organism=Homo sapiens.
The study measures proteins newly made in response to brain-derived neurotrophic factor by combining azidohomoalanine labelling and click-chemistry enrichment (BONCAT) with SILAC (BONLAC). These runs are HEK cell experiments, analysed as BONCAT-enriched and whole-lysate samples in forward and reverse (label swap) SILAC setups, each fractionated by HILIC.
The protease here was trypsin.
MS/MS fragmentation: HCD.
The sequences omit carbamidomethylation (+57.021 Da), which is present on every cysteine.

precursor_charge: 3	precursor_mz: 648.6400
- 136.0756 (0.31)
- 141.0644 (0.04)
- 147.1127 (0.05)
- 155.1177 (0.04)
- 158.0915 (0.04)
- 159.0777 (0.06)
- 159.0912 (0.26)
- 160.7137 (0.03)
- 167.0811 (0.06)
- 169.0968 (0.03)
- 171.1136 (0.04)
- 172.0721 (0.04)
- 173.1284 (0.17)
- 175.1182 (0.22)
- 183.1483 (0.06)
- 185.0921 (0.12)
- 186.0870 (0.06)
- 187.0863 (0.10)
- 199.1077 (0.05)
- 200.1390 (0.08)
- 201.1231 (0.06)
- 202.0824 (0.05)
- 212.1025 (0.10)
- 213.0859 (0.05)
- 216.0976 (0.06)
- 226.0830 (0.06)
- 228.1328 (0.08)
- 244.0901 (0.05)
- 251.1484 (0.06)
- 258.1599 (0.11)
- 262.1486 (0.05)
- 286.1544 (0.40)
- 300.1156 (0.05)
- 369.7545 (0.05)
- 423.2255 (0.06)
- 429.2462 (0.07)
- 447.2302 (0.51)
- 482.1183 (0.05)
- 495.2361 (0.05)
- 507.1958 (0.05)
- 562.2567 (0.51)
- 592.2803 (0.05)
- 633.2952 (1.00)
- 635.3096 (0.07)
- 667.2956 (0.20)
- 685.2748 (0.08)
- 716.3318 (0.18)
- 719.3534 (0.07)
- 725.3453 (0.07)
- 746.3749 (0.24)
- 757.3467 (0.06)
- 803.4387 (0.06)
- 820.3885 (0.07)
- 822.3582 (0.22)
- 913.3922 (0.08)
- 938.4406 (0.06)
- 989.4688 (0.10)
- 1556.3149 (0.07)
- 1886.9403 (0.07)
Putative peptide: VWLDPNETNEIAN(+0.98)ANSR (secure)
Precursor error: -2.0 ppm; Bond coverage: 9 of 16; Protein: Large ribosomal subunit protein eL19 (RPL19, P84098); Position in protein: 22-38; Residues whose order the peaks leave open: V1-W2, L3-P5, N6-T8, N9-E10, A14-N15
Matched peaks: y1-NH3 = 158.0915; Imm-W = 159.0912; y1 = 175.1182; internal-DP-CO = 185.0921; internal-AN = 186.0870; internal-NS = 202.0824; internal-PN = 212.1025; internal-DP = 213.0859; internal-TN = 216.0976; internal-NE-H2O = 226.0830; internal-NE = 244.0901; a2 = 258.1599; y2 = 262.1486; b2 = 286.1544; y4 = 447.2302; y9++ = 495.2361; y5 = 562.2567; y6 = 633.2952; y12++ = 667.2956; internal-PNETNE = 685.2748; y7 = 746.3749; y9 = 989.4688